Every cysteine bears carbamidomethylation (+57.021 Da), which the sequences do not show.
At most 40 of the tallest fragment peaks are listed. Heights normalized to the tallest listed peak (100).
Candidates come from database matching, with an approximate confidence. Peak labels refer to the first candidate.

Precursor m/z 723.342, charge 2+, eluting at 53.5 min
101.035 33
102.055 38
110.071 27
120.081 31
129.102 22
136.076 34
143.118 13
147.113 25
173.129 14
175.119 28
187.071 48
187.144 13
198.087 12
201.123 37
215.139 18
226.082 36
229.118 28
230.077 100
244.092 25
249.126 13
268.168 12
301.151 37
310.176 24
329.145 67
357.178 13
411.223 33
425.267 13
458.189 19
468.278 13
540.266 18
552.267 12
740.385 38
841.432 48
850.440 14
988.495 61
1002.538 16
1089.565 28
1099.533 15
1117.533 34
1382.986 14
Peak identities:
mz,ion
147.113,y1 +K
310.176,y2 +Y
411.223,y3 +T
540.266,y4 +E
740.385,y6 +SL
841.432,y7 +T
988.495,y8 +F
1117.533,y9 +E
101.035,b1 +(carb)-G
230.077,b2 +E
329.145,b3 +V
458.189,b4 +E
129.102,y1-H2O
1099.533,y9-H2O
301.151,a3
173.129,internal-SL-CO
201.123,internal-SL
229.118,internal-EV
102.055,Imm-E
120.081,Imm-F
136.076,Imm-Y
Top hit: (carb)-GEVEFTSLETYK 0.99
Formula: C64H96N14O24; Intensity explained: 67%; Measured neutral mass: 1444.669 Da

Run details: In terms of species, the sample is from Homo sapiens. Sample conditions: clinical group: histologically normal; time: adult; material: liver; extract: basic reversed-phase peptide fractionation; method: basic reversed-phase fractionation, LTQ Orbitrap Velos; fraction: 21. Which fragmentation method? HCD.